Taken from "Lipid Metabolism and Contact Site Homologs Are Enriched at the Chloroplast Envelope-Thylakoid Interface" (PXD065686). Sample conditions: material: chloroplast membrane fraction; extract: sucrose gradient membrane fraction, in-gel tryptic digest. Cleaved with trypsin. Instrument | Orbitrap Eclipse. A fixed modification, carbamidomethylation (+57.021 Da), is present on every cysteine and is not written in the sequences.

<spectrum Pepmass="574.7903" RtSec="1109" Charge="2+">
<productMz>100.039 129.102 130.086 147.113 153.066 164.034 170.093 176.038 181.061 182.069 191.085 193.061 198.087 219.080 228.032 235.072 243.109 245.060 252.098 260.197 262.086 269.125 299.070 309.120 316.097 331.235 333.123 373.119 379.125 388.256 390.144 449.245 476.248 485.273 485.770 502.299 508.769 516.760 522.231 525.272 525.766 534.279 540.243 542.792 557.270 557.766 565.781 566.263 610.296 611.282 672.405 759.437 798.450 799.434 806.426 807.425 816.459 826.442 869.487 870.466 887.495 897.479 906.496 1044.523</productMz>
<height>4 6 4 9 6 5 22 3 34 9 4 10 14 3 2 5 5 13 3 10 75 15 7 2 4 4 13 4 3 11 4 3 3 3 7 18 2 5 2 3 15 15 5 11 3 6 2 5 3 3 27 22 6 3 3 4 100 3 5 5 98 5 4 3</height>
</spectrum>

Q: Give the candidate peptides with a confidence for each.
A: NM(ox)AGSVANGALK, 0.99

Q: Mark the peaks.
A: 129.10: y(1)-H2O, 130.09: y(1)-NH3, 147.11: y(1), 191.09: int. M(ox)A-CO, 198.09: b(2)-CH4SO, 219.08: int. M(ox)A, 243.11: int. ANG, 245.06: b(2)-NH3, 260.20: y(2), 262.09: b(2), 269.13: b(3)-CH4SO, 316.10: b(3)-NH3, 331.24: y(3), 333.12: b(3), 373.12: b(4)-NH3, 388.26: y(4), 390.14: b(4), 485.27: y(5)-NH3, 502.30: y(5), 508.77: y(11)-H2O(2+), 542.79: prec-CH4SO(2+), 565.78: prec-H2O(2+), 672.41: y(7), 759.44: y(8), 798.45: y(9)-H2O, 799.43: y(9)-NH3, 816.46: y(9), 869.49: y(10)-H2O, 870.47: y(10)-NH3, 887.50: y(10)

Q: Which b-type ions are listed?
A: b2, b3 and b4.